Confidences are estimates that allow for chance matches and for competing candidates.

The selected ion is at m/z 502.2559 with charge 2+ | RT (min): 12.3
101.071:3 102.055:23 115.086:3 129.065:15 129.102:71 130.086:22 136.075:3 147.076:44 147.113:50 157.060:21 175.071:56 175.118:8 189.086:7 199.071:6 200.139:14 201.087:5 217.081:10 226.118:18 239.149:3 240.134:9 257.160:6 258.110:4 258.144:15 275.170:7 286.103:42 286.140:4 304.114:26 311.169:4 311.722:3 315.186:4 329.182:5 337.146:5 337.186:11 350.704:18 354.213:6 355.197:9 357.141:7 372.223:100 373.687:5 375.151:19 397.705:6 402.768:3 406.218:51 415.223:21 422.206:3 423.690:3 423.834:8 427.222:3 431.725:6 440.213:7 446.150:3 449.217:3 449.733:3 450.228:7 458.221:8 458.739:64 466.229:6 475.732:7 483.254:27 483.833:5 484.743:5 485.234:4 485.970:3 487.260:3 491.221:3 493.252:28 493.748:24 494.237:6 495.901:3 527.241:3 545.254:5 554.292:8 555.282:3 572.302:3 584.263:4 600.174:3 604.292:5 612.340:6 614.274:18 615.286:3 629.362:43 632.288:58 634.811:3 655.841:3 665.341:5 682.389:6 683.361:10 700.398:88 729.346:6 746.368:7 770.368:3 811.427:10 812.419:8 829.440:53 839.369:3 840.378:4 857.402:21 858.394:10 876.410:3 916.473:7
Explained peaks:
147.113 → y1 +K
275.170 → y2 +Q
372.223 → y3 +P
629.362 → y5 +KE
315.186 → y5^2
700.398 → y6 +A
350.704 → y6^2
829.440 → y7 +E
415.223 → y7^2
916.473 → y8 +S
458.739 → y8^2
175.071 → b2 +SS
304.114 → b3 +E
375.151 → b4 +A
632.288 → b6 +KE
729.346 → b7 +P
857.402 → b8 +Q
129.102 → y1-H2O
130.086 → y1-NH3
257.160 → y2-H2O
258.144 → y2-NH3
354.213 → y3-H2O
355.197 → y3-NH3
483.254 → y4-H2O
612.340 → y5-NH3
682.389 → y6-H2O
811.427 → y7-H2O
812.419 → y7-NH3
406.218 → y7-H2O^2
449.733 → y8-H2O^2
450.228 → y8-NH3^2
157.060 → b2-H2O
286.103 → b3-H2O
357.141 → b4-H2O
485.234 → b5-H2O
614.274 → b6-H2O
840.378 → b8-NH3
147.076 → a2
604.292 → a6
493.252 → precursor-H2O^2
493.748 → precursor-NH3^2
189.086 → int(SE-CO)
199.071 → int(SE-H2O)
200.139 → int(AK)
201.087 → int(EA)
217.081 → int(SE)
226.118 → int(PQ)
311.169 → int(EAK-H2O)
329.182 → int(EAK)
458.221 → int(EAKE)
101.071 → imm(Q)
102.055 → imm(E)
Candidates:
* SSEAKEPQK | 0.99
Formula: C41H70N12O17
Calculated monoisotopic mass: 1002.4982 Da
Matched intensity: 83%

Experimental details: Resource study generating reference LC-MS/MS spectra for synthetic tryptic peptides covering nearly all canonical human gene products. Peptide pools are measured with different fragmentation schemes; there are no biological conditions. Recorded for this sample: run type: standard. Fragmentation = HCD. No biological sample was used; the peptides were synthesised.